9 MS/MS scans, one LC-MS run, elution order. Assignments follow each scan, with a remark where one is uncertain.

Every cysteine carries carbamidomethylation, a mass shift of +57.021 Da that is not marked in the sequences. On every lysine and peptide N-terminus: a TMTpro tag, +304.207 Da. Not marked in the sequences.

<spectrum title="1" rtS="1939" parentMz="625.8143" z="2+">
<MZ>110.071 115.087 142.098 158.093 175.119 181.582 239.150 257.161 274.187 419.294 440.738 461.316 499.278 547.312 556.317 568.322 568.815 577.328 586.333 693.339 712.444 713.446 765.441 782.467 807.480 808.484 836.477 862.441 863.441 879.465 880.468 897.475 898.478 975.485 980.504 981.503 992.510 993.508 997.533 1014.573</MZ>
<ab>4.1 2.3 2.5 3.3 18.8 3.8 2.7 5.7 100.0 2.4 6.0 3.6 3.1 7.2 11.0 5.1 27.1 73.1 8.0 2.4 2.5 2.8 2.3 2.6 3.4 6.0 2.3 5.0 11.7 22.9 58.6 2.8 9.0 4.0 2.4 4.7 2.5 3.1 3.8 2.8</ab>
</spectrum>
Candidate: RS(+79.97)FSDVR - 0.50; else RSFS(+79.97)DVR - 0.45
Too few site-determining ions to place the modification firmly.
Identified fragments under the best match: 158.093 (y1-NH3), 175.119 (y1), 257.161 (y2-NH3), 274.187 (y2), 461.316 (b1), 879.465 (b5-H3PO4)

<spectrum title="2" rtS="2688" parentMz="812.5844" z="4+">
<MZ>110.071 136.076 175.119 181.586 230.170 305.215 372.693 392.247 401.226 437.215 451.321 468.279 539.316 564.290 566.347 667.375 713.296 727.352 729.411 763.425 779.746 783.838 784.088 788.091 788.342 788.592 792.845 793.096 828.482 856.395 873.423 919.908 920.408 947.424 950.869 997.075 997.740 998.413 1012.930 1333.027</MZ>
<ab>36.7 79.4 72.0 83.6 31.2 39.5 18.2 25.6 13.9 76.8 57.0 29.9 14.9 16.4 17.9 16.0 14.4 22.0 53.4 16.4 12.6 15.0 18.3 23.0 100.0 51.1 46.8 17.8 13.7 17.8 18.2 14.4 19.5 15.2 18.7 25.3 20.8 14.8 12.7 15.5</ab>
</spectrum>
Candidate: YAQENNS(+79.97)RGECENYCDEYYSRR - 0.90
Molecular formula: C124[13C]7H193N38[15N]2O51PS2 | Residues the ladder does not order: E4-R8, G9-E12, N13-D16, Y18-R21
Identified fragments: 136.076 (Imm-Y), 175.119 (y1), 305.215 (intact tag), 372.693 (y5++), 401.226 (y3-NH3), 437.215 (y6++), 468.279 (b1), 539.316 (b2), 564.290 (y4-NH3), 667.375 (b3), 713.296 (y10++), 727.352 (y5-NH3), 788.091 (parent-H3PO4++++), 856.395 (y6-NH3), 873.423 (y6), 919.908 (b13-H3PO4++), 920.408 (b13-H3PO4++ iso1), 950.869 (y14++)

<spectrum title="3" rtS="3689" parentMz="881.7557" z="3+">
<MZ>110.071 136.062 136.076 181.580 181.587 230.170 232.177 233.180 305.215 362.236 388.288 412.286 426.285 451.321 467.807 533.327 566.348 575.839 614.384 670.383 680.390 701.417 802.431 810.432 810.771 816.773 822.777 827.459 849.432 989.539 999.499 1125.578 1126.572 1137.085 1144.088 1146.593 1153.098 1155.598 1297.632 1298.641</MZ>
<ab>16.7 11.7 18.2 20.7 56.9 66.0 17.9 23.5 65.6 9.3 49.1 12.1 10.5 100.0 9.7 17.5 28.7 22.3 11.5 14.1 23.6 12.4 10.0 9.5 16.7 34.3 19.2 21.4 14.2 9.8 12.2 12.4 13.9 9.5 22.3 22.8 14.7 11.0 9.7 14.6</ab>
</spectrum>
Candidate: GGKT(+79.97)TDGNS(+79.97)TEFNDK - 0.45; else GGKT(+79.97)TDGNST(+79.97)EFNDK - 0.40; else GGKTT(+79.97)DGNS(+79.97)TEFNDK - 0.05; else GGKTT(+79.97)DGNST(+79.97)EFNDK - 0.05
Too few site-determining ions to place the modification firmly.
Identified fragments under the best match: 305.215 (intact tag), 362.236 (b1), 426.285 (b3++), 451.321 (y1), 467.807 (b4-H3PO4++), 566.348 (y2), 575.839 (b6-H3PO4++), 680.390 (y3), 810.432 (y4-NH3), 827.459 (y4), 1126.572 (y7-H3PO4), 1297.632 (y9-H3PO4), 1298.641 (y9-H3PO4 iso1)

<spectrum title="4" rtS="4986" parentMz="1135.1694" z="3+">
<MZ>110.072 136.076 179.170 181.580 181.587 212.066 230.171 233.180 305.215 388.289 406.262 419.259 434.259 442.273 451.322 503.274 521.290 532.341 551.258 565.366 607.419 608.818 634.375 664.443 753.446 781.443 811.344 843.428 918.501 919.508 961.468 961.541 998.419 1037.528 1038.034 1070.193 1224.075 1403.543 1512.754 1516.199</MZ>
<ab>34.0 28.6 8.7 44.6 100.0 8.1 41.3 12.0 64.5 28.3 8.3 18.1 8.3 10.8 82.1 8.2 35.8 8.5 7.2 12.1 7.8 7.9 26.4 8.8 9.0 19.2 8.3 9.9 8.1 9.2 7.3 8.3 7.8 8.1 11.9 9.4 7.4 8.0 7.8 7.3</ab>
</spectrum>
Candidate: TDLFHS(+79.97)TYS(+79.97)SDEYNSEVQNDRK - 0.20; else TDLFHS(+79.97)TYSS(+79.97)DEYNSEVQNDRK - 0.15; else TDLFHS(+79.97)T(+79.97)YSSDEYNSEVQNDRK - 0.10; else TDLFHS(+79.97)TY(+79.97)SSDEYNSEVQNDRK - 0.10; else something else - 0.45
Too few site-determining ions to place the modification firmly.
Identified fragments under the best match: 110.072 (Imm-H), 136.076 (Imm-Y), 305.215 (intact tag), 406.262 (b1), 451.322 (y1), 503.274 (b2-H2O), 521.290 (b2), 607.419 (y2), 634.375 (b3), 753.446 (a4), 781.443 (b4), 843.428 (y11++), 918.501 (b5), 919.508 (b5 iso1)

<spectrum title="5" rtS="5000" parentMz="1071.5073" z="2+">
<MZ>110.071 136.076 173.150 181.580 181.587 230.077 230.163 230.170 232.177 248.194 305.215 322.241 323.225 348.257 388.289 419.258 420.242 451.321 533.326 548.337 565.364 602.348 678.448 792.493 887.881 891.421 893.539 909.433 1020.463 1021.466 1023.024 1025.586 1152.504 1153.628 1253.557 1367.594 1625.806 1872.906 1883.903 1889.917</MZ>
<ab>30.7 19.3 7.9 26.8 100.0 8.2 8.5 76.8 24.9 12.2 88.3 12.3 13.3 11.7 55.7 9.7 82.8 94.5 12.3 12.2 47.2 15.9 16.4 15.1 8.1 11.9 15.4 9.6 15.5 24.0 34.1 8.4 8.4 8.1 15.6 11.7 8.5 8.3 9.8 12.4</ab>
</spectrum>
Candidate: DIS(+79.97)CEEMTNLNK - 0.99
Molecular formula: C73[13C]14H147N18[15N]4O33PS2 | Residues the ladder does not order: S3-E5, E6-M7
Identified fragments: 305.215 (intact tag), 420.242 (b1), 451.321 (y1), 533.326 (b2), 548.337 (y2-NH3), 565.364 (y2), 602.348 (b3-H3PO4), 678.448 (y3), 792.493 (y4), 891.421 (b5-H3PO4), 893.539 (y5), 1020.463 (b6-H3PO4), 1153.628 (y7)

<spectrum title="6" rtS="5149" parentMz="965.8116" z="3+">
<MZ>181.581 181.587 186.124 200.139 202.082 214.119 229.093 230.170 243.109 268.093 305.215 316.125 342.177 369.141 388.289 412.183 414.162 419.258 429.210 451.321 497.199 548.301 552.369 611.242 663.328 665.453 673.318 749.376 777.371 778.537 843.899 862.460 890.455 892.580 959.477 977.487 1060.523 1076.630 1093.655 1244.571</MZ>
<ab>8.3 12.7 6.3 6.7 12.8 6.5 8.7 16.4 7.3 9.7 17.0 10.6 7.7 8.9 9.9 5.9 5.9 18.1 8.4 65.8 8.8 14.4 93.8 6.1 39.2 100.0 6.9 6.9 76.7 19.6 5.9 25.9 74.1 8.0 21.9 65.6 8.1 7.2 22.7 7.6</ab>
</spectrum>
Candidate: NEDNISTS(+79.97)DTQNVSNNIITK - 0.60; else NEDNISTSDT(+79.97)QNVSNNIITK - 0.25; else NEDNIST(+79.97)SDTQNVSNNIITK - 0.15
Too few site-determining ions to place the modification firmly.
Identified fragments under the best match: 186.124 (internal NV-CO), 202.082 (internal SN), 214.119 (internal NV), 229.093 (internal NN), 243.109 (internal QN), 305.215 (intact tag), 316.125 (internal SNN), 342.177 (internal QNV), 419.258 (b1), 429.210 (internal QNVS), 451.321 (y1), 548.301 (b2), 552.369 (y2), 663.328 (b3), 665.453 (y3), 749.376 (a4), 777.371 (b4), 778.537 (y4), 862.460 (a5), 890.455 (b5), 892.580 (y5), 959.477 (b6-H2O), 977.487 (b6), 1060.523 (b7-H2O), 1076.630 (y7-NH3), 1093.655 (y7)

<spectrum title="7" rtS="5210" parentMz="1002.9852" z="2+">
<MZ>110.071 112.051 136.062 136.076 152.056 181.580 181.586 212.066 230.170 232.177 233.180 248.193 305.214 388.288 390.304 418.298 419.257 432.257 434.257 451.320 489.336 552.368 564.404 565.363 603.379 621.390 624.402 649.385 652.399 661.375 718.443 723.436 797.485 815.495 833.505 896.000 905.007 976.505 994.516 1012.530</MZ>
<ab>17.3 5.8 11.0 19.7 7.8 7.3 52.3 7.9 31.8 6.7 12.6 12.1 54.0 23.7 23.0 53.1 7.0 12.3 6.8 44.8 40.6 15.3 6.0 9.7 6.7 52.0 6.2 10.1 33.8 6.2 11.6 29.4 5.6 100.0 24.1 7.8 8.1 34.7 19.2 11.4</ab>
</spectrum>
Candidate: LAYASS(+79.97)DPPS(+79.97)TK - 0.50; else LAYAS(+79.97)SDPPS(+79.97)TK - 0.45
Too few site-determining ions to place the modification firmly.
Identified fragments under the best match: 136.076 (Imm-Y), 305.214 (intact tag), 390.304 (a1), 418.298 (b1), 451.320 (y1), 489.336 (b2), 552.368 (y2), 621.390 (y3-H3PO4), 624.402 (a3), 652.399 (b3), 718.443 (y4-H3PO4), 723.436 (b4), 815.495 (y5-H3PO4), 994.516 (b7-H3PO4)

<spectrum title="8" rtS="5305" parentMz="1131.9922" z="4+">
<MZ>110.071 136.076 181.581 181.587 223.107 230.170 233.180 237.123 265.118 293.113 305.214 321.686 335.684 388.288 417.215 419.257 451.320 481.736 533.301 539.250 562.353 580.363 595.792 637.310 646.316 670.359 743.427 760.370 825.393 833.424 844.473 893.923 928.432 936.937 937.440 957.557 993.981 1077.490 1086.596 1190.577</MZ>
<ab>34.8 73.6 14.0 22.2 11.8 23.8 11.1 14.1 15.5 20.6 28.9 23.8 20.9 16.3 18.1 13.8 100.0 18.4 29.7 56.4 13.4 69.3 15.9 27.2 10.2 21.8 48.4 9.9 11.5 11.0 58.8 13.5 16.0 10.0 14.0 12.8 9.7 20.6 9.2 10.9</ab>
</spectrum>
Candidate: NNHYEDITVEEHSLS(+79.97)SSDEEDSDDGSYEITYEK - 0.20; else NNHYEDITVEEHSLSS(+79.97)SDEEDSDDGSYEITYEK - 0.20; else NNHYEDITVEEHSLSSS(+79.97)DEEDSDDGSYEITYEK - 0.20; else NNHYEDITVEEHSLSSSDEEDS(+79.97)DDGSYEITYEK - 0.20; else something else - 0.20
Too few site-determining ions to place the modification firmly.
Identified fragments under the best match: 110.071 (Imm-H), 136.076 (Imm-Y), 237.123 (internal TY-CO), 265.118 (internal TY), 293.113 (internal YE), 305.214 (intact tag), 335.684 (b3++), 417.215 (b4++), 419.257 (b1), 451.320 (y1), 481.736 (b5++), 533.301 (b2), 539.250 (b6++), 562.353 (y2-H2O), 580.363 (y2), 595.792 (b7++), 637.310 (b8-H2O++), 646.316 (b8++), 670.359 (b3), 743.427 (y3), 760.370 (b10++), 833.424 (b4), 844.473 (y4), 928.432 (b13-NH3++), 936.937 (b13++), 937.440 (b13++ iso1), 957.557 (y5), 1077.490 (b6), 1086.596 (y6), 1190.577 (b7)

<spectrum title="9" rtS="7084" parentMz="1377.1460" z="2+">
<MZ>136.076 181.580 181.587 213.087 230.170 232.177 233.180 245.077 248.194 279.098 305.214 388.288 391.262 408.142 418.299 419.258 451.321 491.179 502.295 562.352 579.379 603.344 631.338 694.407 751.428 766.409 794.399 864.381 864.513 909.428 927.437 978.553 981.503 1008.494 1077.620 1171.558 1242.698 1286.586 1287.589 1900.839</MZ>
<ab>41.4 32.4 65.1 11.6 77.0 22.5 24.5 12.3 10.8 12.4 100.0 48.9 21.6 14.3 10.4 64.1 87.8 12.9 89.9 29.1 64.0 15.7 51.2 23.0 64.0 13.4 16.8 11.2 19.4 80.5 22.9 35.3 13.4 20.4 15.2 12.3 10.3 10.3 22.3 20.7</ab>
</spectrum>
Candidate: NT(+79.97)EYDVYDEYVNLGDQK - 0.99
Molecular formula: C106[13C]14H180N23[15N]4O44P | Residues the ladder does not order: T2-Y10
Identified fragments: 136.076 (Imm-Y), 245.077 (internal DE), 279.098 (internal YD), 305.214 (intact tag), 391.262 (a1), 408.142 (internal EYD), 419.258 (b1), 451.321 (y1), 502.295 (b2-H3PO4), 562.352 (y2-NH3), 579.379 (y2), 631.338 (b3-H3PO4), 694.407 (y3), 751.428 (y4), 794.399 (b4-H3PO4), 864.513 (y5), 909.428 (b5-H3PO4), 978.553 (y6), 1008.494 (b6-H3PO4), 1077.620 (y7), 1171.558 (b7-H3PO4), 1286.586 (b8-H3PO4)

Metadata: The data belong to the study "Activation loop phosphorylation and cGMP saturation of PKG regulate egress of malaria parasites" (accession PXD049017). This one is from Plasmodium falciparum 3D7. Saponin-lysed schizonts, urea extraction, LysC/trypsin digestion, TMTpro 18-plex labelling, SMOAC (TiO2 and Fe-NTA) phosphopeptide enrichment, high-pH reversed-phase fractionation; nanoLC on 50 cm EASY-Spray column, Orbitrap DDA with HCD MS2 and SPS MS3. Sample details: strain: 3D7; material: schizonts; treatment: compound 2 for 2 h then washout for 15 min; extract: phosphopeptides (SMOAC TiO2 and Fe-NTA), high pH reversed-phase fraction; tmt mix: PKG-GFP control, pkg T695A and pkg T695E lines (rapamycin treated), 3 biological x 2 technical replicates; fraction: 4. The proteins were cleaved with trypsin. Run on Orbitrap Eclipse, fragmented with HCD.